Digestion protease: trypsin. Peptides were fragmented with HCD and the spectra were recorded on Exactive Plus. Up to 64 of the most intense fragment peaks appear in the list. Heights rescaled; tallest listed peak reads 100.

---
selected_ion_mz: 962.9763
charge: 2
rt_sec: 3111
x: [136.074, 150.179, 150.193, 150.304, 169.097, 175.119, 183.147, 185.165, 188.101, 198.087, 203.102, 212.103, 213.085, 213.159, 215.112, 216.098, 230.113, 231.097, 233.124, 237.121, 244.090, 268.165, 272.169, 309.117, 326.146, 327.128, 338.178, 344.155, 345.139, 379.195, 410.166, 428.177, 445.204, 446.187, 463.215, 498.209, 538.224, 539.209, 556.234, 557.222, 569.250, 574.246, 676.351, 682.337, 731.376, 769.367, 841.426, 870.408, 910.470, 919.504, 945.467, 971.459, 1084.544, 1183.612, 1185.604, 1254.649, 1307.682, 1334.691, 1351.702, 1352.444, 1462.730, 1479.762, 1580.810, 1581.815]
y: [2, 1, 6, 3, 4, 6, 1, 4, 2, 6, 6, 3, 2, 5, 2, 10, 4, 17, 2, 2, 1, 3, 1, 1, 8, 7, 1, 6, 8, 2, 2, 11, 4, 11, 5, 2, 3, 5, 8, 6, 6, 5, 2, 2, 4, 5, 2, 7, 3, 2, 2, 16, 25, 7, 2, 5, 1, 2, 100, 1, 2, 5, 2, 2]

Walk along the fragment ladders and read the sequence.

With a charge of 2+, the precursor at m/z 962.9763 amounts to 1923.938 Da as a neutral molecule.

Reading the y ions from the C-terminus, with water plus a proton (19.018) as the start:
y1 175.119: +156.101 = R
y2 338.178: +163.059 = Y
y3 498.209: +160.031 = C(+57.02)
y4 569.250: +71.041 = A
y5 682.337: +113.087 = L/I
y6 769.367: +87.030 = S
y7 870.408: +101.041 = T
y8 971.459: +101.051 = T
y9 1084.544: +113.085 = L/I
y10 1183.612: +99.068 = V
y11 1254.649: +71.037 = A
y12 1351.702: +97.053 = P
y13 1479.762: +128.060 = Q
y14 1580.810: +101.048 = T
Remainder from the last y ion to MH+: 344.14 = a stretch that the mass alone does not identify

Reading the b ions from the N-terminus, with a proton (1.007) as the start:
b2 231.097: +230.090 = a gap that could be E + T, or M + V
b3 345.139: +114.042 = N
b4 446.187: +101.048 = T
b5 574.246: +128.059 = Q

These steps get as far as <gap 230.090>NTQPAVLTTSLAC[+57.0215]YR, leaving the gaps open. L is written for L/I.

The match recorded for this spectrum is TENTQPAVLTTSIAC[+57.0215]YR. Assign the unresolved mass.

Gap 230.090 -> TE (230.090)
Its calculated mass is 1923.936 Da, and the precursor gives 1923.938.

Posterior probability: 0.99
Matched peaks: y12 1351.702 | y9 1084.544 | b2 231.097 | y8 971.459 | b4 446.187 | b4-18 428.177 | NT internal 216.098 | b5-18 556.234 | b3 345.139 | NTQ-18 internal 326.146 | y10 1183.612 | b3-18 327.128 | y7 870.408 | NT-18 internal 198.087 | y1 175.119 | NTQ internal 344.155 | b5-17 557.222 | a2 203.102 | y4 569.250 | y13 1479.762 | VL internal 213.159 | b5 574.246 | y6 769.367 | y11 1254.649 | VL-28 internal 185.165 | TQ internal 230.113 | PA internal 169.097 | y13-18(2+) 731.376 | PAV internal 268.165 | TQ-18 internal 212.103 | y3 498.209 | y5 682.337 | Y immonium 136.074 | NT-28 internal 188.101 | y13-17 1462.730 | y14 13C 1581.815 | y14 1580.810 | b2-18 213.085 | y12(2+) 676.351 | EN internal 244.090 | y2 338.178